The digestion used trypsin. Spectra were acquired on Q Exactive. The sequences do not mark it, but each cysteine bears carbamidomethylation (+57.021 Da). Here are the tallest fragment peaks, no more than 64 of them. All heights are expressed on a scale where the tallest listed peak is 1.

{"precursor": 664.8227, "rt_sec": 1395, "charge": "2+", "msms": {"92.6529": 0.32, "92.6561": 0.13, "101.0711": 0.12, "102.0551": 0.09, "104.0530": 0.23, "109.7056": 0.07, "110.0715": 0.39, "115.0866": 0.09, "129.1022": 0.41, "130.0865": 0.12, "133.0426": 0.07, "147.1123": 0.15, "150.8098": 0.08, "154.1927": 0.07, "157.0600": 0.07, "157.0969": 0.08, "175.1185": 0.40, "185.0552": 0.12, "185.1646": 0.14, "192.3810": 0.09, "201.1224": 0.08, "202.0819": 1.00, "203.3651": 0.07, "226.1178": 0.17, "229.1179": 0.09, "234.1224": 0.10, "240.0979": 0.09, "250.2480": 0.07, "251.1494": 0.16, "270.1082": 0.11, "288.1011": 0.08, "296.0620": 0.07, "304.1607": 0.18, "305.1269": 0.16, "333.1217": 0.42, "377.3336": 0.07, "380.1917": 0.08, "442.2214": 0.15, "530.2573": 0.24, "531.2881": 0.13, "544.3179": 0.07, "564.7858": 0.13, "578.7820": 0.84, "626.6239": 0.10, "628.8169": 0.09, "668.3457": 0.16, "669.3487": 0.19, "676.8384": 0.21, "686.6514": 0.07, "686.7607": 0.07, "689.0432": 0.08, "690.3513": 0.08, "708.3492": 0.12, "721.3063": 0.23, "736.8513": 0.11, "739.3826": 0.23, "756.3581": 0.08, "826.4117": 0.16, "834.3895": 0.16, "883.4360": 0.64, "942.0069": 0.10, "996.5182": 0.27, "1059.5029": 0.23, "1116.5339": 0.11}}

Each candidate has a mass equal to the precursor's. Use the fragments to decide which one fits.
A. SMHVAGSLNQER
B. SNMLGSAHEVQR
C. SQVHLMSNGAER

B.

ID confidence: 99%
Matched peaks:
Q immonium: 101.0711
E immonium: 102.0551
M immonium: 104.0530
H immonium: 110.0715
y1: 175.1185
b2-NH3: 185.0552
b2: 202.0819
a3: 305.1269
b3: 333.1217
y8 2+: 442.2214
y4: 531.2881
y5: 668.3457
y6: 739.3826
y7: 826.4117
y8: 883.4360
y9: 996.5182